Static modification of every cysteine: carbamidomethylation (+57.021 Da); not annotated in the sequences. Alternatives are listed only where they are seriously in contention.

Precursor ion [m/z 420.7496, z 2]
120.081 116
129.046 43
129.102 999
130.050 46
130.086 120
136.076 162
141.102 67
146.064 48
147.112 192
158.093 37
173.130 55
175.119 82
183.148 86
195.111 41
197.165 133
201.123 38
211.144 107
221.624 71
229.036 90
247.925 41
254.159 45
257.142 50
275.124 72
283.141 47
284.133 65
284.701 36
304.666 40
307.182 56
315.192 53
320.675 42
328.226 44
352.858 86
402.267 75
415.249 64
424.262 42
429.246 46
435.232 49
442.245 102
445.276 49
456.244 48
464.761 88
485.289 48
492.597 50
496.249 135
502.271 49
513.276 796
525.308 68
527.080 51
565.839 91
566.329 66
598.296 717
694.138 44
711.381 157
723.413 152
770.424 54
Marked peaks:
ion	m/z
y3 +PLV	328.23
b4	442.25
b4(2+)	221.62
b5 +A	513.28
b5(2+)	257.14
b7 +PL	723.41
b5-NH3	496.25
First choice: KQNAAPLV
Assignment confidence: 75%
Alternatives: another sequence or form, probability 25%
Neutral mass: 839.485 Da

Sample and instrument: This one is from Homo sapiens. The sample: material: frontal cortex; clinical group: Alzheimer's disease. Protein cleavage by Lys-N. Fragmentation by HCD; spectra measured on Orbitrap Eclipse.